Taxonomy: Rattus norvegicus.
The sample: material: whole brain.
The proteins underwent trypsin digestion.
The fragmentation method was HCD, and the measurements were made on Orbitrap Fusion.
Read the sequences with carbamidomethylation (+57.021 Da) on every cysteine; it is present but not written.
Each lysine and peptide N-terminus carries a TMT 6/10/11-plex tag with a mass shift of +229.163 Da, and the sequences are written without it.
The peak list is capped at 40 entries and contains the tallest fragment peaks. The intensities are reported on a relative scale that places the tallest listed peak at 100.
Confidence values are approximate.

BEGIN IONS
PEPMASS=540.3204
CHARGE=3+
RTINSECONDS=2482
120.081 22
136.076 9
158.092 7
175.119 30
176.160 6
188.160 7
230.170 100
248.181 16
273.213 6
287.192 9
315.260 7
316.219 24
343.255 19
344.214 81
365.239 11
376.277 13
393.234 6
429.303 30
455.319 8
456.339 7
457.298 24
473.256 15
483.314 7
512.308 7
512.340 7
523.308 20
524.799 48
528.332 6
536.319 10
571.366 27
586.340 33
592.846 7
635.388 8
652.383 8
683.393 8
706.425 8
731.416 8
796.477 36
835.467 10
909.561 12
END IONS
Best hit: LIDGREAVTFLR (secure)
Mods: only the fixed ones; Monoisotopic mass: 1617.9405 Da; Matched intensity: 43%; Cleavages seen: 9 of 11; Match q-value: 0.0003; Organism: Rattus norvegicus
Assigned peaks: 230.170 is cleaved tag; 524.799 is y(9)²⁺; 175.119 is y(1); 571.366 is b(3); 120.081 is immonium F; 343.255 is b(1); 536.319 is y(4); 835.467 is y(7); 635.388 is y(5); 706.425 is y(6); 456.339 is b(2); 315.260 is a(1); 592.846 is b(9)²⁺; 158.092 is y(1)-NH3